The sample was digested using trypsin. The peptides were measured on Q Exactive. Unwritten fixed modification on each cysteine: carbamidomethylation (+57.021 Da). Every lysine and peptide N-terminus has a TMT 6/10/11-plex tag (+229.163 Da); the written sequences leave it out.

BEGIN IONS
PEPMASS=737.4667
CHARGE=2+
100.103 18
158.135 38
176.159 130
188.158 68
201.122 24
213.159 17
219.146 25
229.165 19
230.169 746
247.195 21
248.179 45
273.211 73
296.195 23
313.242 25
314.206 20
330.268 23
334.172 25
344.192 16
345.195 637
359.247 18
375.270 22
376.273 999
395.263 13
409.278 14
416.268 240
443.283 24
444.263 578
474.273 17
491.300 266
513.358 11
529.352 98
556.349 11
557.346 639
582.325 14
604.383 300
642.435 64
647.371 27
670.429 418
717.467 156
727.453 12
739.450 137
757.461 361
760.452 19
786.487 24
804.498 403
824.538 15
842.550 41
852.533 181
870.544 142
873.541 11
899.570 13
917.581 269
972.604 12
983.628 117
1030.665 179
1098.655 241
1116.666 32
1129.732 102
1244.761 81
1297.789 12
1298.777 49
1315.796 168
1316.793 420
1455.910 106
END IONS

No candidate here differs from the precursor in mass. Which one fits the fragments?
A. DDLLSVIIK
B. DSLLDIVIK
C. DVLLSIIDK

Final answer: C, DVLLSIIDK. Matched ions (b and y): 4 for A, 4 for B and 16 for C.

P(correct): 0.99
Peak labels:
201.12  int LS
213.16  int VL
230.17  cleaved tag
296.20  int LLS-H2O
314.21  int LLS
345.20  b_1
359.25  y_1-NH3
376.27  y_1
416.27  a_2
444.26  b_2
474.27  y_2-NH3
491.30  y_2
529.35  a_3
557.35  b_3
604.38  y_3
642.44  a_4
670.43  b_4
717.47  y_4
739.45  b_5-H2O
757.46  b_5
786.49  y_5-H2O
804.50  y_5
842.55  a_6
852.53  b_6-H2O
870.54  b_6
899.57  y_6-H2O
917.58  y_6
983.63  b_7
1030.67  y_7
1098.66  b_8
1129.73  y_8